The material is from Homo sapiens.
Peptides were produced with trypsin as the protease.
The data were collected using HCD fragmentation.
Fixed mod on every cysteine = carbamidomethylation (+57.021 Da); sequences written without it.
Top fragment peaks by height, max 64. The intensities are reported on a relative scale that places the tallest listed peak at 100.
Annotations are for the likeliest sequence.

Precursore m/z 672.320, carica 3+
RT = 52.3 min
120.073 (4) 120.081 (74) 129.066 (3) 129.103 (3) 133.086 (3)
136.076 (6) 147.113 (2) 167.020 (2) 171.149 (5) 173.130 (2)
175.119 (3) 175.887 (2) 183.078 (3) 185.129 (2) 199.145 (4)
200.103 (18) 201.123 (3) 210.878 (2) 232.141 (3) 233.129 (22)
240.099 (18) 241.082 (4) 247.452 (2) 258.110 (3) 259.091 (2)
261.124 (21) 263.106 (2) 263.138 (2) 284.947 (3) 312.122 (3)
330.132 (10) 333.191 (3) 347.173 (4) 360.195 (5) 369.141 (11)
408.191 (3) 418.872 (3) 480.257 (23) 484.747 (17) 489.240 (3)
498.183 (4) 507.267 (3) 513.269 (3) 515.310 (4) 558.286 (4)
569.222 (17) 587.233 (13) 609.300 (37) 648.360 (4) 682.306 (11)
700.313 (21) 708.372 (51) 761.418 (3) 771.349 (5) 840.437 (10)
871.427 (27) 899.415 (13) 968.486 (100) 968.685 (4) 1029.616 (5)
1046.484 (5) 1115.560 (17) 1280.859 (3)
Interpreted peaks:
| m/z | ion |
|---|---|
| 968.486 | y8+ |
| 120.081 | imm F |
| 708.372 | y6+ |
| 609.300 | y5+ |
| 871.427 | y7+ |
| 480.257 | y4+ |
| 233.129 | int. PY-CO |
| 700.313 | b6+ |
| 261.124 | int. PY |
| 240.099 | b2-H2O+ |
| 200.103 | int. AQ |
| 569.222 | b5-H2O+ |
| 484.747 | y8++ |
| 1115.560 | y9+ |
| 899.415 | b8+ |
| 587.233 | b5+ |
| 369.141 | b3-H2O+ |
| 682.306 | b6-H2O+ |
| 330.132 | int. EEA |
| 136.076 | imm Y |
| 771.349 | b7+ |
| 360.195 | int. PYV |
| 1046.484 | b9+ |
| 498.183 | b4-H2O+ |
| 558.286 | y9++ |
| 241.082 | b2-NH3+ |
| 347.173 | int. AQF |
| 312.122 | int. EEA-H2O |
| 408.191 | int. FPY |
| 258.110 | b2+ |
| 232.141 | y2+ |
| 175.119 | y1+ |
| 333.191 | y3+ |
| 185.129 | int. AI |
| 259.091 | int. EE |
| 263.138 | int. YV |
Shortlist:
- EQEEAIAQFPYVEFTGR with an M+1 precursor 85%
- EQEEAIAQ[+0.9840]FPYVEFTGR 5%
The extra dalton could be deamidation or an isotope peak.
Elemental formula: C91H132N22O30; Species: Homo sapiens; Precursor neutral mass: 2013.938 Da (M+1 peak)